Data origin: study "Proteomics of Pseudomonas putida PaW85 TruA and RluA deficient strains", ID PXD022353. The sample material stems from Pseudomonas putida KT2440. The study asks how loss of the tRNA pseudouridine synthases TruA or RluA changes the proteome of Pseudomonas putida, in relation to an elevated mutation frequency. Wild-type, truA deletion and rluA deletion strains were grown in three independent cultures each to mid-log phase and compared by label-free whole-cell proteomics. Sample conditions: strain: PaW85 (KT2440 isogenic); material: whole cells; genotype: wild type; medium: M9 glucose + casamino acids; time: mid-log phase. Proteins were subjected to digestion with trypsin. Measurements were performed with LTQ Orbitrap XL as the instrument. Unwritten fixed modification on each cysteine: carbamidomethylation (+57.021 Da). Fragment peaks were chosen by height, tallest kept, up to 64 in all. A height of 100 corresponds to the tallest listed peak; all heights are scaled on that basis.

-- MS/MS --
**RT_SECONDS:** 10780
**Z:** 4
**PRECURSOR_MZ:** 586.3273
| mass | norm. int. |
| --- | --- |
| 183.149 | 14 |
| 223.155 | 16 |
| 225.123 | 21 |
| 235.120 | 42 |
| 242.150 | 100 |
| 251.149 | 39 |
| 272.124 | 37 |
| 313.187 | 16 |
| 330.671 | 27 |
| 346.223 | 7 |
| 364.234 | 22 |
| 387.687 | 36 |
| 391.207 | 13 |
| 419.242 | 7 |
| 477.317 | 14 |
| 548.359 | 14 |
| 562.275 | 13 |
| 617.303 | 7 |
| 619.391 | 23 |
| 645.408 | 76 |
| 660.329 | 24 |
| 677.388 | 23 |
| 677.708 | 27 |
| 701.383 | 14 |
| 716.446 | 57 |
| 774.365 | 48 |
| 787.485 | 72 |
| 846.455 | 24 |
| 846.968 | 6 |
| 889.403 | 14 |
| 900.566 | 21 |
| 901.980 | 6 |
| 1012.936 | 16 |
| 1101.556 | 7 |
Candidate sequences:
  LQAPLQGLAHLVLVDNPGHHGR (highly likely)
Mods: none | Molecular formula: C104H168N34O28 | Precursor error: +1.4 ppm | Bonds covered: 7 of 21 | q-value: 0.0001 | Protein match: N-acetylmuramate alpha-1-phosphate uridylyltransferase (murU, Q88QT2) | Neutral mass: 2341.280 Da
Matched peaks: y6 = 660.329, y6²⁺ = 330.671, y7 = 774.365, y7²⁺ = 387.687, y8 = 889.403, y10 = 1101.556, y16²⁺ = 846.455, b2 = 242.150, b3 = 313.187, y17-NH3²⁺ = 901.980, b2-NH3 = 225.123